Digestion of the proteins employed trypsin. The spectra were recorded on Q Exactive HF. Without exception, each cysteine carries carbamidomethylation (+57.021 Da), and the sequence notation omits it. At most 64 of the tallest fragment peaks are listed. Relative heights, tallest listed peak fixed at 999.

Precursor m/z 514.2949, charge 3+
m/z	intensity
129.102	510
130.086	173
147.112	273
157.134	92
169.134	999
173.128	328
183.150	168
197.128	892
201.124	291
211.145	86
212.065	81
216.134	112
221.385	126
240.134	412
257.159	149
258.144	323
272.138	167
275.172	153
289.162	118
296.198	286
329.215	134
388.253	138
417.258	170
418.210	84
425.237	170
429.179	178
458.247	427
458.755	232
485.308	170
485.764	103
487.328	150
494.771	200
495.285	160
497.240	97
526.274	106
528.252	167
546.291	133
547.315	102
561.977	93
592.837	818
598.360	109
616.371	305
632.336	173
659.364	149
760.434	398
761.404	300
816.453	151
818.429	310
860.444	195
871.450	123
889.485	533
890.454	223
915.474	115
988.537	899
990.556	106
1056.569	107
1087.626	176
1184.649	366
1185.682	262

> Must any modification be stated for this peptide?
No, nothing to report.

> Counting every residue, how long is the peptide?
The peptide is 14 residues long.

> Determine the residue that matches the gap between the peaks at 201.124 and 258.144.
Peak-to-peak difference 57.020; matches glycine (G), residue mass 57.021.

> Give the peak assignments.
147.112,y(1) +K
417.258,y(3) +NR
546.291,y(4) +E
760.434,y(6) +TL
889.485,y(7) +E
988.537,y(8) +V
494.771,y(8)++
1087.626,y(9) +V
1184.649,y(10) +P
592.837,y(10)++
201.124,b(2) +IS
258.144,b(3) +G
129.102,y(1)-H2O
130.086,y(1)-NH3
871.450,y(7)-H2O
485.764,y(8)-H2O++
240.134,b(3)-H2O
173.128,a(2)
296.198,int(VPV)
425.237,int(PVVE)

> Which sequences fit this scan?
ISGVPVVETLENRK (0.99)